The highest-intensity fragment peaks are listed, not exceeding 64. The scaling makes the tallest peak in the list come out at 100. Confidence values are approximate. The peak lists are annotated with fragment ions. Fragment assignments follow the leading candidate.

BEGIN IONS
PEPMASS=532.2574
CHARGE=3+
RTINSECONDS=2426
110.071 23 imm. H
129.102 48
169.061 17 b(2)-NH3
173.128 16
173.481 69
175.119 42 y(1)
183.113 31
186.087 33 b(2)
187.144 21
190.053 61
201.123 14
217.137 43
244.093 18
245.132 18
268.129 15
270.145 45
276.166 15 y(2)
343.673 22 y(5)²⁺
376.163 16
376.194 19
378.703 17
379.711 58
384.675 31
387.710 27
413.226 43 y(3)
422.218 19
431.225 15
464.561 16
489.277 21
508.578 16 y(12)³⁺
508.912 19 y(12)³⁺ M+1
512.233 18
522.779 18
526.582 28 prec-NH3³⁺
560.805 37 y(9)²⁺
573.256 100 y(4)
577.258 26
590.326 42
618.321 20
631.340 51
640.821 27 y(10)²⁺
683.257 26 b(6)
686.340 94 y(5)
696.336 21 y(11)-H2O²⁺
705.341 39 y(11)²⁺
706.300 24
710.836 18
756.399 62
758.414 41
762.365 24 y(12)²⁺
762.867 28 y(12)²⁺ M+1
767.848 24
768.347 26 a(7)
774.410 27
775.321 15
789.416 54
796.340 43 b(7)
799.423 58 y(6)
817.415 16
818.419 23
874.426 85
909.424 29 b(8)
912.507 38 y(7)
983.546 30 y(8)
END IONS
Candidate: ANEC[Carbamidomethyl]HAIILC[Carbamidomethyl]HTR (confidence 99%)
Modifications: carbamidomethylation on C4 and carbamidomethylation on C10
Theoretical neutral mass: 1593.7504 Da
Bond coverage: 12 of 12
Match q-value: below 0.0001
Species: Chlamydomonas reinhardtii
Measured neutral mass: 1593.750 Da

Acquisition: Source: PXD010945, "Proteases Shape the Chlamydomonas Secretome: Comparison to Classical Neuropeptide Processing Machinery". The sample was prepared from Chlamydomonas reinhardtii. Protease for the digest: trypsin. Instrument: Orbitrap Fusion, HCD.